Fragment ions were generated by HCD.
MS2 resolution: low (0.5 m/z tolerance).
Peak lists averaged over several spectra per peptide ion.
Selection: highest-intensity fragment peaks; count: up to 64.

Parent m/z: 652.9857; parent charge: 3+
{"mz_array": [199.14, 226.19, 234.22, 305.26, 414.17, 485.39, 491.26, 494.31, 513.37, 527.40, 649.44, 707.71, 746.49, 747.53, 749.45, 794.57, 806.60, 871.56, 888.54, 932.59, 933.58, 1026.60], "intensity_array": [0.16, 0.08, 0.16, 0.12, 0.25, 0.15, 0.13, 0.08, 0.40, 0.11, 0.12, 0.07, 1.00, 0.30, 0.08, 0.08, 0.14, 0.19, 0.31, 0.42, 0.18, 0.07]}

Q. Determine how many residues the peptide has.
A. 16 residues long.

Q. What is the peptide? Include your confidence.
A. M[+15.9949]HELFTLHWPSAWASK (prob. 99%)

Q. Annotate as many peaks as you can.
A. y7 = 746.49 | y8 = 932.59 | b8^2 = 513.37 | b7 = 888.54 | y7+i = 747.53 | b3 = 414.17 | y8+i = 933.58 | y2 = 234.22 | y4 = 491.26 | y6 = 649.44 | y3 = 305.26 | b4 = 527.40 | y12-NH3^2 = 707.71

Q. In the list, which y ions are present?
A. y2, y3, y4, y6, y7 and y8.

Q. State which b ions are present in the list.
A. b3, b4, b7 and b8.